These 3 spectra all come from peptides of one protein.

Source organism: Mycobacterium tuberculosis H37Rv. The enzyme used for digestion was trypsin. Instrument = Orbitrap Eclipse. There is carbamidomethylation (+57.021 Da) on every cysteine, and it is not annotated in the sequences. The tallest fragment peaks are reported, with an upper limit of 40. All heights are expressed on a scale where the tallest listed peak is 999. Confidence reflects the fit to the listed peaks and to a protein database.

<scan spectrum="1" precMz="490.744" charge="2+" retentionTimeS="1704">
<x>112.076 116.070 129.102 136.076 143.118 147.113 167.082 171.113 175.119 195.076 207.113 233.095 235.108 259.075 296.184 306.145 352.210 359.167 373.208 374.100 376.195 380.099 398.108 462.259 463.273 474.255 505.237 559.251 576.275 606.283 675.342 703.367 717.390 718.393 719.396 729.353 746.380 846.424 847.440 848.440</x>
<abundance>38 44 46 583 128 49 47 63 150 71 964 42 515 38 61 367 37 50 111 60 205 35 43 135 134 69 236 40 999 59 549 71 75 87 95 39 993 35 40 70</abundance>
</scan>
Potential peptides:
1. AYAVAESNR - confident, 99%
Labelled peaks: 576.275 [y5]; 746.380 [y7]; 207.113 [a2]; 136.076 [Imm-Y]; 675.342 [y6]; 235.108 [b2]; 306.145 [b3]; 505.237 [y4]; 376.195 [y3]; 175.119 [y1]; 143.118 [AV-CO internal]; 171.113 [AV internal]; 359.167 [y3-NH3]; 559.251 [y5-NH3]; 729.353 [y7-NH3]

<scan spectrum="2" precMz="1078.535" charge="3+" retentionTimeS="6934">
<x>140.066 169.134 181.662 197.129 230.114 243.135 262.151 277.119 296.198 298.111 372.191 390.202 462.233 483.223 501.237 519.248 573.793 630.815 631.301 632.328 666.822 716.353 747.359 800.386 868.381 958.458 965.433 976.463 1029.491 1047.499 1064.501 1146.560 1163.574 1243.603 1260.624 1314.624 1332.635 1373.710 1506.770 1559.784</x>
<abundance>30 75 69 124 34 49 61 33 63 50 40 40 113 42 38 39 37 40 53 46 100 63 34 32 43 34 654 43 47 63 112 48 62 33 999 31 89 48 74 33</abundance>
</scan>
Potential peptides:
1. ELFELDQTAVDAVATAGELPVVPSGFDAESR - confident, 99%
Labelled peaks: 1260.624 [y12]; 965.433 [y9]; 197.129 [PV internal]; 462.233 [y4]; 1064.501 [y10]; 1332.635 [b12]; 169.134 [PV-CO internal]; 296.198 [PVV internal]; 1047.499 [b9]; 1163.574 [y11]; 262.151 [y2]; 243.135 [b2]; 1146.560 [b10]; 1373.710 [y13]; 1029.491 [b9-H2O]; 632.328 [b5]; 868.381 [y8]; 976.463 [b8]; 483.223 [y9++]; 372.191 [b3-H2O]; 630.815 [y12++]; 390.202 [b3]; 519.248 [b4]; 501.237 [b4-H2O]; 958.458 [b8-H2O]; 230.114 [QT internal]; 747.359 [b6]; 277.119 [FE internal]; 1559.784 [y15]; 1314.624 [b12-H2O]

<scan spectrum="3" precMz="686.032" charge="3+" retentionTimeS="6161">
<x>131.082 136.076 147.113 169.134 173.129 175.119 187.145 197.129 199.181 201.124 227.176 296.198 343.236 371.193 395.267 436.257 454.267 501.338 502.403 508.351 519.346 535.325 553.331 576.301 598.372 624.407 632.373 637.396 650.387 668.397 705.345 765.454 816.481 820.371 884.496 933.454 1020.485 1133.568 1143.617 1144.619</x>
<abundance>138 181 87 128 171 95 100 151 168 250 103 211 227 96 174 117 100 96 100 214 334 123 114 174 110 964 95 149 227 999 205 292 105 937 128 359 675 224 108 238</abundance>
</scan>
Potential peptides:
1. SAPVVVLEQLSIDESDQVK - confident, 99%
Labelled peaks: 820.371 [y7]; 1020.485 [y9]; 933.454 [y8]; 1133.568 [y10]; 508.351 [PVVVL internal]; 296.198 [PVV internal]; 705.345 [y6]; 395.267 [PVVV internal]; 576.301 [y5]; 637.396 [PVVVLE internal]; 131.082 [a2]; 535.325 [b6-H2O]; 436.257 [b5-H2O]; 553.331 [b6]; 454.267 [b5]; 371.193 [LEQ internal]; 147.113 [y1]

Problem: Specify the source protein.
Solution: Glutamyl-tRNA reductase (hemA, P9WMP7).

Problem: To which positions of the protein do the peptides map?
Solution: SAPVVVLEQLSIDESDQVK (12-30), AYAVAESNR (124-132), ELFELDQTAVDAVATAGELPVVPSGFDAESR (422-452).

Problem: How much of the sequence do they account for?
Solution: 59 of 468 amino acid residues (13%).